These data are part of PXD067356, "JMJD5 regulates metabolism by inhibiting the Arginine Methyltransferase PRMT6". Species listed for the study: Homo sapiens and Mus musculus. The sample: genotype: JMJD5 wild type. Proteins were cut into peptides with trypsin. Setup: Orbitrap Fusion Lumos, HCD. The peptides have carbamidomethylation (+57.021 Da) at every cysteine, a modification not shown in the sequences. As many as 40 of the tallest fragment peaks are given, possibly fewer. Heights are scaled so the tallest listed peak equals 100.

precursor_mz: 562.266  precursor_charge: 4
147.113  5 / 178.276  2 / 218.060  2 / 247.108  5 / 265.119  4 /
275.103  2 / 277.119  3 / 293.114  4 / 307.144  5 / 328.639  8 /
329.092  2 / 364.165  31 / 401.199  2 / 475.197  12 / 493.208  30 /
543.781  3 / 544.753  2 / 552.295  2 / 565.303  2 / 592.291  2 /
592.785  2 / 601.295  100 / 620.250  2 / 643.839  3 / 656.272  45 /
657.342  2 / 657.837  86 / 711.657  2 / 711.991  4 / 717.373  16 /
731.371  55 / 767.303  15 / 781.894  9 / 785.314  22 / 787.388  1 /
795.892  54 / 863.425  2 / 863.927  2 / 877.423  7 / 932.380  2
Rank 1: LSSERERVEDLFEYEGCK (99%)
Mods: only the fixed ones | Monoisotopic mass: 2245.0321 Da | Explained intensity: 91% | Bonds covered: 10 of 17 | Measured neutral mass: 2245.035 Da
Ion assignments:
147.113,y_1
307.144,y_2
364.165,y_3
493.208,y_4
247.108,y_4(2+)
656.272,y_5
328.639,y_5(2+)
785.314,y_6
932.380,y_7
711.657,y_17(3+)
543.781,b_9(2+)
601.295,b_10(2+)
401.199,b_10(3+)
657.837,b_11(2+)
731.371,b_12(2+)
795.892,b_13(2+)
877.423,b_14(2+)
475.197,y_4-H2O
767.303,y_6-H2O
592.291,b_10-H2O(2+)
592.785,b_10-NH3(2+)
218.060,int(GC)
265.119,int(EY-CO)
275.103,int(EY-H2O)
277.119,int(FE)
293.114,int(EY)